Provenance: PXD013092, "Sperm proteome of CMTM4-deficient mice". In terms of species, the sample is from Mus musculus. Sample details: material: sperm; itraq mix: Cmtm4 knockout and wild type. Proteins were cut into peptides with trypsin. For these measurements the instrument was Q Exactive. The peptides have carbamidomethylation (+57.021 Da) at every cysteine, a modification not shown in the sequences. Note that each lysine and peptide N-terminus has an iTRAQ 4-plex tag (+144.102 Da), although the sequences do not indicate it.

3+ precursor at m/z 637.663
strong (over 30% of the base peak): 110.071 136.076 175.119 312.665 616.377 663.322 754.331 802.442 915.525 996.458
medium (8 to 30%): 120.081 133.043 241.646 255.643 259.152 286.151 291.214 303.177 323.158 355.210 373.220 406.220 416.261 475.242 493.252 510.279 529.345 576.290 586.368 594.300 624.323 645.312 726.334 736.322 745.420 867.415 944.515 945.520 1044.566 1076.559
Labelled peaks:
802.442,y7+
175.119,y1+
616.377,y5+
754.331,b5+
915.525,y8+
996.458,b7+
416.261,y3+
745.420,y6+
576.290,b4-H2O+
120.081,F immonium
867.415,b6+
594.300,b4+
303.177,y2+
406.220,b2+
286.151,y2-NH3+
133.043,C(cam) immonium
493.252,b3+
1044.566,y9+
529.345,y4+
736.322,b5-H2O+
726.334,a5+
259.152,b1+
475.242,b3-H2O+
Match: NFSTCLELGESLLQR
Reliability: very high, 99%
Runners-up: nothing close
Mods: only the fixed ones
Molecular formula: C79[13C]3H135N22[15N]O27S
Matched intensity: 63%
Bonds covered: 14 of 14
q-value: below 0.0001
Species: Mus musculus
Observed mass: 1909.967 Da
Residues whose order the peaks leave open: none